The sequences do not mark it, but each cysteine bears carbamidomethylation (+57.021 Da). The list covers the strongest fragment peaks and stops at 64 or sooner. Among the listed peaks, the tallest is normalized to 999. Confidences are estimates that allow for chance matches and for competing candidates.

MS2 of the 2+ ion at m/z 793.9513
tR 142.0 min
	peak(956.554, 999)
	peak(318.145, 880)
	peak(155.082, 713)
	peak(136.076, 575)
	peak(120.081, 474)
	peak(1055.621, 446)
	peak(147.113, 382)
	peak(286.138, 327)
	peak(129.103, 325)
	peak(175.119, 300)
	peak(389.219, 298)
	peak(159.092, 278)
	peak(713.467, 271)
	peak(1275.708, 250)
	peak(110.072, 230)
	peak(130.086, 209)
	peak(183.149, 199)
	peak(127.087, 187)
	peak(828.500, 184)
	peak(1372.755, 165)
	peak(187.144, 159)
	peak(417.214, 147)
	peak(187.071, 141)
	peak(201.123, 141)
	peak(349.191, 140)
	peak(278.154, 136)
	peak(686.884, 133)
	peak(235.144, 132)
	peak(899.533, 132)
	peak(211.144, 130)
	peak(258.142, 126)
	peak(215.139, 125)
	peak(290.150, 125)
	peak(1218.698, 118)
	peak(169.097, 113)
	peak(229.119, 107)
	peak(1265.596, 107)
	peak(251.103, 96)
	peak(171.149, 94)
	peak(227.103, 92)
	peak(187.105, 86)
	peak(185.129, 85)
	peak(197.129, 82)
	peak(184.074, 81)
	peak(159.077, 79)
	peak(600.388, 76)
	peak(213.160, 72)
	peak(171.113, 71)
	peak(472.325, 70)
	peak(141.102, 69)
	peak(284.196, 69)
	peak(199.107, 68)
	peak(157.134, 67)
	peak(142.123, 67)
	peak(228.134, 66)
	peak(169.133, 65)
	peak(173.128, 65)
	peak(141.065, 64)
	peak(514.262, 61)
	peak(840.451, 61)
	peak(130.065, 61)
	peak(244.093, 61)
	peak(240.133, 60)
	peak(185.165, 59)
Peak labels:
m/z 175.119: y1
m/z 472.325: y4
m/z 600.388: y5
m/z 713.467: y6
m/z 828.500: y7
m/z 899.533: y8
m/z 956.554: y9
m/z 1055.621: y10
m/z 1218.698: y11
m/z 1275.708: y12
m/z 1372.755: y13
m/z 686.884: y13^2+
m/z 215.139: b2
m/z 197.129: b2-H2O
m/z 514.262: b5-H2O
m/z 187.144: a2
m/z 284.196: a3
m/z 228.134: int VGA
m/z 244.093: int GAD
m/z 318.145: int PGY
m/z 417.214: int PGYV
m/z 136.076: Imm-Y
Sequence: LTPGYVGADLQALIR
Probability: 99%
Formula: C72H119N19O21; Precursor mass error: +3.3 ppm; Cleavages seen: 11 of 14; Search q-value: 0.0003; Observed mass: 1585.888 Da; Order not fixed by the main ion series: L1-T2, A12-I14

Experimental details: The study's record names Caenorhabditis elegans and Homo sapiens. The sample was digested using trypsin. Spectra from Q Exactive HF, fragmentation method HCD.